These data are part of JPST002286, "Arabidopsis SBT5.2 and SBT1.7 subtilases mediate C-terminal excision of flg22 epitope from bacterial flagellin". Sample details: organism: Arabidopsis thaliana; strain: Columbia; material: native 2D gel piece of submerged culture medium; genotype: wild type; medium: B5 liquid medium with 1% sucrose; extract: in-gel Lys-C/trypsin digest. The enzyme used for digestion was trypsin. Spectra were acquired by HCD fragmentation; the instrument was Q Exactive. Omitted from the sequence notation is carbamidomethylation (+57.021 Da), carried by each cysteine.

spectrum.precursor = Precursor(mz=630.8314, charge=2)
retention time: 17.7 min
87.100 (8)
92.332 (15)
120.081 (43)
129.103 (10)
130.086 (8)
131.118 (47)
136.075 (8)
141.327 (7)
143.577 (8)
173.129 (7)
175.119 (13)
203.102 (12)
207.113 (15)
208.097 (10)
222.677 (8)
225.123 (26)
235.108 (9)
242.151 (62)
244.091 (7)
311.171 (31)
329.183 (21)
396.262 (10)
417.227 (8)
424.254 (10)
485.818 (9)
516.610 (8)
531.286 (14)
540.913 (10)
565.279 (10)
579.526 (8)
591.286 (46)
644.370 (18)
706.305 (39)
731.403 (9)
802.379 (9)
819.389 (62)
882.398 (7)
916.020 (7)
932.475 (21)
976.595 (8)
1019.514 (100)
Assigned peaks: y(1) +R at 175.119; y(6) at 591.286; y(9) +ILD at 932.475; y(10) +S at 1019.514; b(2) +IQ at 242.151; b(3) +S at 329.183; y(8)-NH3 at 802.379; y(11)-H2O^2 at 565.279; b(2)-NH3 at 225.123; b(3)-H2O at 311.171; b(4)-H2O at 424.254
Best match: IQSILDSSAGNR
Reliability: 0.99
Also possible: -
Modified residues: none | Elemental formula: C51H89N17O20 | Error: +1.0 ppm | Bonds covered: 4 of 11 | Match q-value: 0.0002 | Precursor neutral mass: 1259.648 Da | Residues the ladder does not order: I1-Q2, I4-D6, S7-N11